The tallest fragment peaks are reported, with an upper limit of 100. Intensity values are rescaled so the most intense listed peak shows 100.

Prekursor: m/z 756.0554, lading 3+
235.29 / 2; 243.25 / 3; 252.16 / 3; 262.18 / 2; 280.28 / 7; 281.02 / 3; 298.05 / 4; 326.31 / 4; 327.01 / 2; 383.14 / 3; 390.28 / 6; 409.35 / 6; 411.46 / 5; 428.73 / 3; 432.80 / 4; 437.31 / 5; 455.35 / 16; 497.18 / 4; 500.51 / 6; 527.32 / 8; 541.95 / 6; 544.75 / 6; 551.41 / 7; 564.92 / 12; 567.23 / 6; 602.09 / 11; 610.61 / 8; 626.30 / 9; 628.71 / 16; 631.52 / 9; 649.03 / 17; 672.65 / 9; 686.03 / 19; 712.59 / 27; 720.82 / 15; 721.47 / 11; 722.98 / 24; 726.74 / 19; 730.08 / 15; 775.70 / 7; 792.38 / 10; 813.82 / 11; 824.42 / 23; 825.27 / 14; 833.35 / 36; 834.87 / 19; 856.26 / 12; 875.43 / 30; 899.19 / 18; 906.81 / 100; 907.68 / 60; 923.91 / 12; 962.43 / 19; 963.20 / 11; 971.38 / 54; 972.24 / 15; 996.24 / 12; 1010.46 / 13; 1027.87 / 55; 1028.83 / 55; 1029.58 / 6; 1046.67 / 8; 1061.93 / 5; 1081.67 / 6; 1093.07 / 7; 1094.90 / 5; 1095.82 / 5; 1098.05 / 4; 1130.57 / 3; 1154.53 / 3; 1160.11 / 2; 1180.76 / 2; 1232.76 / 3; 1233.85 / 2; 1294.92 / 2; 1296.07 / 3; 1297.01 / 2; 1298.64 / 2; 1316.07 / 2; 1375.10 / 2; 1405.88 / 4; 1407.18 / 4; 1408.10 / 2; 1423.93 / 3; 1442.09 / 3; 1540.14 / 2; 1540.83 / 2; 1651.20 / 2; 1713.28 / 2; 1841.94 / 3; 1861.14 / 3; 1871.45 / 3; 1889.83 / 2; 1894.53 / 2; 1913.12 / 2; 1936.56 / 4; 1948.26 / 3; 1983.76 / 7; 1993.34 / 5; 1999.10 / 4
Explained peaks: y_2 = 262.18; b_3 = 326.31; y_3 = 409.35; y_7++ = 428.73; b_4-NH3 = 437.31; y_13++ = 712.59; y_15-H2O++ = 833.35; y_7 = 856.26; y_16++ = 906.81; y_17-NH3++ or y_17-H2O++ = 962.43; b_9 or y_17++ = 971.38; y_18++ = 1027.87; b_19++ = 1046.67; y_9 = 1081.67; y_10 = 1180.76
Assignment: IVLKEMEAGDVQPNSFVFSR (0.90)
Precursor error: -0.9 ppm; Explained intensity: 32%; Cleavages seen: 10 of 19; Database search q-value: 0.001; Order not shown by the fragments: I1-V2, E5-E7, A8-D10, Q12-P13, N14-V17

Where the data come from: Sample: Arabidopsis thaliana. The proteins had been digested by trypsin. For these measurements the instrument was LTQ Orbitrap Velos. Low-resolution MS/MS; allow 0.5 m/z on fragment masses.